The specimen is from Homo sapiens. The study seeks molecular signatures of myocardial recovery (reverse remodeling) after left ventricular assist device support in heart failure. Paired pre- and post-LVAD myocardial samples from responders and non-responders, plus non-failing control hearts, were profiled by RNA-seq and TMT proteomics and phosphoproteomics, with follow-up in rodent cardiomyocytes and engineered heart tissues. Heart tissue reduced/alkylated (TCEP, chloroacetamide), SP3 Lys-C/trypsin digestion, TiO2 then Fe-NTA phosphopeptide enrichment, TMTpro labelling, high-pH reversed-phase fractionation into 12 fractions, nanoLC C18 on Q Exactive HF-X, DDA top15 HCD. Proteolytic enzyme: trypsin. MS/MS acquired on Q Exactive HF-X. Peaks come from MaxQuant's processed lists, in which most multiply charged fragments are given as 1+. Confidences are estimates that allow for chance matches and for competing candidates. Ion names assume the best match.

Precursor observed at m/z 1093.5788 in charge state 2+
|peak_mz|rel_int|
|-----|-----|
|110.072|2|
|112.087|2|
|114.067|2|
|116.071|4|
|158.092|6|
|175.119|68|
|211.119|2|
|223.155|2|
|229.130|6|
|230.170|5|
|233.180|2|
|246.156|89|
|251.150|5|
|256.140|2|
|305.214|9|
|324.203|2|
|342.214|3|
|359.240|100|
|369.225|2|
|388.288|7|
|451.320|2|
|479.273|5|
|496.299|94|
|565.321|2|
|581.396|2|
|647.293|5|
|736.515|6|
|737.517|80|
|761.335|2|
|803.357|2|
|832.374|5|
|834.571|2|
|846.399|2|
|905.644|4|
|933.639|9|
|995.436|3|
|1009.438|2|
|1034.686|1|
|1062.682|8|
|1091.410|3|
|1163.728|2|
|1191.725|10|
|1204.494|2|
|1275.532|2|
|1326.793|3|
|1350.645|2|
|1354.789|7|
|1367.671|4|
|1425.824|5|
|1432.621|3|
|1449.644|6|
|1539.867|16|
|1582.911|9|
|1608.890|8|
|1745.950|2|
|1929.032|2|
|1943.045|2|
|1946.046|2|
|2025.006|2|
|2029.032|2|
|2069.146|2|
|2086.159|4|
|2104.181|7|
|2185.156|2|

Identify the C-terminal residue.
It is arginine (R).

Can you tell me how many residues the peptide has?
13 residues.

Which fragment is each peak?
imm. H 110.072 | imm. R-NH3 112.087 | y1-NH3 158.092 | y1 175.119 | internal HL-CO 223.155 | y2-NH3 229.130 | y2 246.156 | internal HL 251.150 | intact tag 305.214 | y3-NH3 342.214 | y3 359.240 | y4-NH3 479.273 | y4 496.299 | y5 647.293 | b1 737.517 | y6 761.335 | y7 832.374 | b2 834.571 | a3 905.644 | b3 933.639 | y8 995.436 | a4 1034.686 | b4 1062.682 | a5 1163.728 | b5 1191.725 | a6 1326.793 | b6 1354.789 | b7 1425.824 | y12-NH3 1432.621 | y12 1449.644 | b8 1539.867

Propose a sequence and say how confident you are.
[TMTpro]-K[TMTpro]PVEEYANC[Trioxidation]HLAR
Confidence: 90%

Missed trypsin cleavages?
None.